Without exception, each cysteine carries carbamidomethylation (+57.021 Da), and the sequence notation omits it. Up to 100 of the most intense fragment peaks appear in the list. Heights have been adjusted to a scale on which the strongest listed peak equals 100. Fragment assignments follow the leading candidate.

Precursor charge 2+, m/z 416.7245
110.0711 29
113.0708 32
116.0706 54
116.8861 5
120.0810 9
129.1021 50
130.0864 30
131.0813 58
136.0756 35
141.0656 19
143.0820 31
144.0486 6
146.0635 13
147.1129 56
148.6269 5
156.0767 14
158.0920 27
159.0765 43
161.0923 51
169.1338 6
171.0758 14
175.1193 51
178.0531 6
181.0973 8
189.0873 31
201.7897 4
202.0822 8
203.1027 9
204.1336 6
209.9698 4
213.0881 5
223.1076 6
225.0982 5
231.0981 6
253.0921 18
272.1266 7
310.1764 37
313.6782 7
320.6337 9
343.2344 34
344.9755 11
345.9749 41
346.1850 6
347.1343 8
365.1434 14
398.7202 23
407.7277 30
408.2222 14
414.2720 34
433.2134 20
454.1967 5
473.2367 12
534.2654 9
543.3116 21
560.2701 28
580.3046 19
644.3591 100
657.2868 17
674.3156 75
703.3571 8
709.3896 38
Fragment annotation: 147.11 y1 +K, 343.23 y3 +PV, 414.27 y4 +A, 543.31 y5 +E, 644.36 y6 +T, 189.09 b2 +ST, 129.10 y1-H2O, 130.09 y1-NH3, 313.68 y6-H2O++, 171.08 b2-H2O, 272.13 b3-H2O, 161.09 a2
ID: STTEAPVK
P(correct): 0.99
Formula: C35H61N9O14 | Bond coverage: 5 of 7 | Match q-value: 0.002 | From protein: RNA-binding protein FXR2 (FXR2, P51116) | Residues the ladder does not order: S1-T2, P6-V7

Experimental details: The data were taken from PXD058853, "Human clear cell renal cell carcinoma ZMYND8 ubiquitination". The sample is from Homo sapiens. Sample conditions: strain: HEK293T; material: cell lysate immunoprecipitate; genotype: overexpression of tagged ZMYND8, ubiquitin and SPOP. Digestion of the proteins employed trypsin. The spectra were recorded on LTQ Orbitrap Elite. Fragment m/z values are singly charged equivalents where a charge could be assigned, and as recorded otherwise.